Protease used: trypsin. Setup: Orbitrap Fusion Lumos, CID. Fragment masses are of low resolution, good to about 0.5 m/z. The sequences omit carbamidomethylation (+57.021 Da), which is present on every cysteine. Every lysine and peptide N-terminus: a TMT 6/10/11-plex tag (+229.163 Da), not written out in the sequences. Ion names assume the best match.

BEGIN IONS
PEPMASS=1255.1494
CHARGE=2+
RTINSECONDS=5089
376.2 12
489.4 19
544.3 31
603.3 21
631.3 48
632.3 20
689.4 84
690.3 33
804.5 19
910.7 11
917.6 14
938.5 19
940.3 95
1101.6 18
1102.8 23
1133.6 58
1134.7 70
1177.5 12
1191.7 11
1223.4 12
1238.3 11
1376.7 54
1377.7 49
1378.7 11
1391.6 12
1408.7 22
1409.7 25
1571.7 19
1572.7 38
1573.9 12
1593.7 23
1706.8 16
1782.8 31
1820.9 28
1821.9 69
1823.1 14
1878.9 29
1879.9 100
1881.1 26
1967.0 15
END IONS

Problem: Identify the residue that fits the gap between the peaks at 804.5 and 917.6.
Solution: The distance between the peaks is 113.1, which fits the residue mass of leucine or isoleucine (L/I), 113.1.

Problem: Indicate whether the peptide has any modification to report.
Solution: No reportable modification.

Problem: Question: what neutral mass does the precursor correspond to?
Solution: (m/z − 1.00728) × 2 = 2508.284 Da.

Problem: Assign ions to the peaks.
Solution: [(376.2, "y1"), (489.4, "y2"), (544.3, "b3"), (603.3, "a4"), (631.3, "b4"), (632.3, "b4 13C"), (689.4, "y4"), (690.3, "y4 13C"), (804.5, "y5"), (917.6, "y6"), (938.5, "b7"), (940.3, "y14++"), (1101.6, "b8"), (1133.6, "y8"), (1376.7, "b10"), (1377.7, "b10 13C"), (1391.6, "y10-NH3"), (1408.7, "y10"), (1571.7, "y11"), (1820.9, "b14"), (1878.9, "y14")]

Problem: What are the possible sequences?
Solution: SINSPPLYCDSEIDAELK (confidence 99%)

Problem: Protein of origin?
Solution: Vitamin D-binding protein (GC, P02774), residues 454 to 471.

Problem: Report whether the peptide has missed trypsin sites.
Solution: None.

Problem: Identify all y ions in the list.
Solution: y1, y2, y4, y5, y6, y8, y10, y11 and y14.

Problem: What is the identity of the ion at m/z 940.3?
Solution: Identity of m/z 940.3: y14++ - the last 14 residues (PPLYCDSEIDAELK), charge 2+.